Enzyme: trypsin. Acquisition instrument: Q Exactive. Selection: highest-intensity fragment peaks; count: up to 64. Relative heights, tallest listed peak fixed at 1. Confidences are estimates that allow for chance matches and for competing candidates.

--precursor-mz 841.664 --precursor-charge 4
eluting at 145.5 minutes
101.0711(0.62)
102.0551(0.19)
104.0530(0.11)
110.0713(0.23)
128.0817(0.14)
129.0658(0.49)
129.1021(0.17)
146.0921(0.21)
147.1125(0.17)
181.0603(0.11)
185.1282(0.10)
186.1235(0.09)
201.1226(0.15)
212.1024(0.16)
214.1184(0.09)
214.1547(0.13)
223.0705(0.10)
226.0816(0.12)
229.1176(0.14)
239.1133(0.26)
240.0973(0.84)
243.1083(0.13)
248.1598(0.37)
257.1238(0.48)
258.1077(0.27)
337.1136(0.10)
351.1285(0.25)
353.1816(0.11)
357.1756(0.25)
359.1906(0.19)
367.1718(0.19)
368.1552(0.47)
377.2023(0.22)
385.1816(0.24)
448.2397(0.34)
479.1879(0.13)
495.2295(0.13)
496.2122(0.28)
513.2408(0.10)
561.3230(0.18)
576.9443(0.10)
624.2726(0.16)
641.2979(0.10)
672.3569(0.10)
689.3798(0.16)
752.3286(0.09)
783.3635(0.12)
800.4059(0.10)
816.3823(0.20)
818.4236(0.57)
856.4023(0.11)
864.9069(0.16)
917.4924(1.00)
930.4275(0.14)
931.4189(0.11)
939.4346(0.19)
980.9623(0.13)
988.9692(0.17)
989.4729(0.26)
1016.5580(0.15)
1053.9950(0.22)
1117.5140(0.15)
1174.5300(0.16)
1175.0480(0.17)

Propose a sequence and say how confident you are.
QQQQQQQQQQQHVTMVEQNVVEQIAETK [confident, 99%]

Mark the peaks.
* 147.1125 = y1
* 248.1598 = y2
* 377.2023 = y3
* 448.2397 = y4
* 561.3230 = y5
* 689.3798 = y6
* 818.4236 = y7
* 917.4924 = y8
* 1016.5580 = y9
* 257.1238 = b2
* 385.1816 = b3
* 513.2408 = b4
* 641.2979 = b5
* 939.4346 = b15++
* 988.9692 = b16++
* 1117.5140 = b18++
* 1174.5300 = b19++
* 129.1021 = y1-H2O
* 359.1906 = y3-H2O
* 672.3569 = y6-NH3
* 800.4059 = y7-H2O
* 239.1133 = b2-H2O
* 240.0973 = b2-NH3
* 367.1718 = b3-H2O
* 368.1552 = b3-NH3
* 495.2295 = b4-H2O
* 496.2122 = b4-NH3
* 624.2726 = b5-NH3
* 752.3286 = b6-NH3
* 864.9069 = b14-H2O++
* 930.4275 = b15-H2O++
* 101.0711 = a1
* 185.1282 = int IA
* 186.1235 = int NV-CO
* 201.1226 = int VT
* 214.1184 = int NV
* 229.1176 = int VE
* 243.1083 = int QN
* 258.1077 = int EQ
* 357.1756 = int VEQ
* 102.0551 = imm(E)
* 104.0530 = imm(M)
* 110.0713 = imm(H)
* 989.4729 = b16++ iso1